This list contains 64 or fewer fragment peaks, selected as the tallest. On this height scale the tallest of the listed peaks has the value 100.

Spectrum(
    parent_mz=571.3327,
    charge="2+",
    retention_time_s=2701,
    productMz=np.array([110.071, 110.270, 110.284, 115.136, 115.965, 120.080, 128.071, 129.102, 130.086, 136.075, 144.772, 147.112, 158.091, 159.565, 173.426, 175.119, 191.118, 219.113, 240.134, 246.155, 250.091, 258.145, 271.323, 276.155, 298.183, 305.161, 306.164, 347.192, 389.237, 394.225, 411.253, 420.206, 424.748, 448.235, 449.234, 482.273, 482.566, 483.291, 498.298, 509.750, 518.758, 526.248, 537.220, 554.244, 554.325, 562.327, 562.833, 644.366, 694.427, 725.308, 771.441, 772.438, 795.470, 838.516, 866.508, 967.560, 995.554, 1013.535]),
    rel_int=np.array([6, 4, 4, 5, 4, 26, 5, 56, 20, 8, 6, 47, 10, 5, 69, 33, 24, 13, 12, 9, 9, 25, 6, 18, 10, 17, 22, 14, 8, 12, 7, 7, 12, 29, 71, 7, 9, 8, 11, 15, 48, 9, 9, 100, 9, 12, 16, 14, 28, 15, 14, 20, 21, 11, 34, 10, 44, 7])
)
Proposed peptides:
  VRELPVTAEK: confident
Modifications: none
Formula: C50H88N14O16
Calculated mass: 1140.6503 Da
Explained intensity: 40%
Bonds covered: 6 of 9
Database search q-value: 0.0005
Source protein: Aldehyde oxidase and xanthine dehydrogenase, molybdopterin binding domain protein (CLOSTASPAR_05272, C0D7M5)
Location: 753-762
Species: [Clostridium] asparagiforme
Measured neutral mass: 1140.651 Da
Order not fixed by the main ion series: V1-L4
Peaks accounted for: {"129.102": "y1-H2O", "130.086": "y1-NH3", "147.112": "y1", "258.145": "y2-H2O", "276.155": "y2", "298.183": "b5^2", "347.192": "y3", "389.237": "b7-H2O^2", "424.748": "b8-H2O^2", "448.235": "y4", "498.298": "b4", "562.327": "parent-H2O^2", "562.833": "parent-H2O^2 13C", "644.366": "y6", "694.427": "b6", "795.470": "b7", "838.516": "a8", "866.508": "b8", "967.560": "a9", "995.554": "b9"}

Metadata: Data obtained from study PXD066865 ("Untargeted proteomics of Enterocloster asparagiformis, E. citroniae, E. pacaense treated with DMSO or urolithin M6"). The sample: material: cell lysate; treatment: vehicle (DMSO); time: 4 h. The enzyme used for digestion was trypsin. The mass spectrometer used for acquisition was Orbitrap Fusion.